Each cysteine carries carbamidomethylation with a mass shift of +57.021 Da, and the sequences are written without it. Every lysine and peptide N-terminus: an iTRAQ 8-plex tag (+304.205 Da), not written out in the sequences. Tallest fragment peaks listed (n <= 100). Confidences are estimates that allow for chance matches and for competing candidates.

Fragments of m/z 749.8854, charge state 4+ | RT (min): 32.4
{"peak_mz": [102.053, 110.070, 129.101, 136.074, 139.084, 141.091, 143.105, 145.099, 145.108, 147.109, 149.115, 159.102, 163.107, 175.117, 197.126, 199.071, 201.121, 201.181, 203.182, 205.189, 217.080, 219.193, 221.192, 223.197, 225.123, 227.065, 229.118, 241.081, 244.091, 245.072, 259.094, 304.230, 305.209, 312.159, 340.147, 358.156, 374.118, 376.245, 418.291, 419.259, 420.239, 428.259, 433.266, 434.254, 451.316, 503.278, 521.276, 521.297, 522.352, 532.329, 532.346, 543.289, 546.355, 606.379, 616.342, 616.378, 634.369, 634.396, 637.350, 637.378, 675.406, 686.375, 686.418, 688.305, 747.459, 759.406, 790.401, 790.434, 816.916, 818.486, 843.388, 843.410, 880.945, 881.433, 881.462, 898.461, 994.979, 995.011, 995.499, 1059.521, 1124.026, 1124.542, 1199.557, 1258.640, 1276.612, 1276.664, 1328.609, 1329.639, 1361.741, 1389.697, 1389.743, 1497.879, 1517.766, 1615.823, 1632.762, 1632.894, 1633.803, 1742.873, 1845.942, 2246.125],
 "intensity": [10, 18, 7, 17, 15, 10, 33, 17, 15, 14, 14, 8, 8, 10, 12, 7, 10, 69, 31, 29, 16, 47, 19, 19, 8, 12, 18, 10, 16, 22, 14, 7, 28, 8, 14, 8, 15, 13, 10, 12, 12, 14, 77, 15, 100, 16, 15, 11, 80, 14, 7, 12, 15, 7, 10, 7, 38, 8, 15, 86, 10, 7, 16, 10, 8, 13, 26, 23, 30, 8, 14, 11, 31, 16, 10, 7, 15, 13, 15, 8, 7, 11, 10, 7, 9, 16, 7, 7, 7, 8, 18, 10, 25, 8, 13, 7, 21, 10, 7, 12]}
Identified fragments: y(1) +K = 451.316, y(2) +A = 522.352, y(3) +D = 637.378, b(1) +Q = 433.266, b(2) +L = 546.355, b(3) +E = 675.406, b(4) +D = 790.434, b(8) = 1276.664, b(9) +L = 1389.743, b(10) +Q = 1517.766, b(10)^2 = 759.406, b(11)^2 +D = 816.916, b(12)^2 +Q = 880.945, b(14)^2 +LD = 995.011, b(15)^2 +E = 1059.521, b(16)^2 +E = 1124.026, b(8)-18 = 1258.640, b(9)-18^2 = 686.375, b(11)-17 = 1615.823, b(12)-18 = 1742.873, a(9) = 1361.741, int(EDE) = 374.118
Plausible peptides:
#1 QLEDERNSLQDQLDEEIDAK, high
PTMs: only the fixed ones
Formula: C111[13C]14H206N34[15N]2O48
Precursor error: -2.4 ppm
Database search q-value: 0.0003

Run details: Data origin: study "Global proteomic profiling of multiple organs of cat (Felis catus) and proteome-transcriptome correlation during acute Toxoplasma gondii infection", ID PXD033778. The biological material was derived from Felis catus. Sample details: time: 7 days post-infection. The proteins had been digested by trypsin. The instrument in this experiment was TripleTOF 5600.